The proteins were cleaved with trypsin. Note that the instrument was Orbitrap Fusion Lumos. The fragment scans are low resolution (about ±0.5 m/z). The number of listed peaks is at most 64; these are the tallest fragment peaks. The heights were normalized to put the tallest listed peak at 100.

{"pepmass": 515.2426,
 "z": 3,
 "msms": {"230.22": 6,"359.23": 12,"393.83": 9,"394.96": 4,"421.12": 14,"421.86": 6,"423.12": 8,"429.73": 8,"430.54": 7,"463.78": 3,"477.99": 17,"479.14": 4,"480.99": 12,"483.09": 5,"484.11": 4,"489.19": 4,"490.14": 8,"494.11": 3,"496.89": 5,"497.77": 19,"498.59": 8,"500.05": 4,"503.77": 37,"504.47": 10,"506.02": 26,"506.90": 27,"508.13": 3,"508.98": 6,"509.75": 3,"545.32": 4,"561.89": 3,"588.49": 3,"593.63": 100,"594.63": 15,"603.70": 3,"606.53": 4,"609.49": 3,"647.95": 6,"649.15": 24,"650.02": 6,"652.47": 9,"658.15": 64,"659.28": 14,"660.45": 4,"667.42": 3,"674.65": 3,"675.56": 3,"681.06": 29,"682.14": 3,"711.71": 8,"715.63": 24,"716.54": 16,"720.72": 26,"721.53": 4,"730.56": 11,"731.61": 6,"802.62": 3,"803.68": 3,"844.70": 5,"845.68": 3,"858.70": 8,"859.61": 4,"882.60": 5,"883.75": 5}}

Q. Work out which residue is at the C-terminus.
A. That is lysine (K).

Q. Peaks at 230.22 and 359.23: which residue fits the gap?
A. The step is 129.01; glutamate (E) has residue mass 129.04 and matches it.

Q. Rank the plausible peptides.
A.
#1 NDEPQTASRPWDK | 99%

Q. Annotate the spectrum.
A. b2 at 230.22, b3 at 359.23, y8²⁺ at 480.99, y4 at 545.32, y10²⁺ at 593.63, y11²⁺ at 658.15, y12²⁺ at 715.63

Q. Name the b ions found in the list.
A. b2 and b3.

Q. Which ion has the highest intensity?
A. m/z 593.63 = y10²⁺; the last 10 residues (PQTASRPWDK), charge 2+.

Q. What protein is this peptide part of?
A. 3-oxoacyl-[acyl-carrier-protein] synthase (SELMODRAFT_230451, D8R1E0), residues 206 to 218.

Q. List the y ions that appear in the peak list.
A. y4, y8, y10, y11 and y12.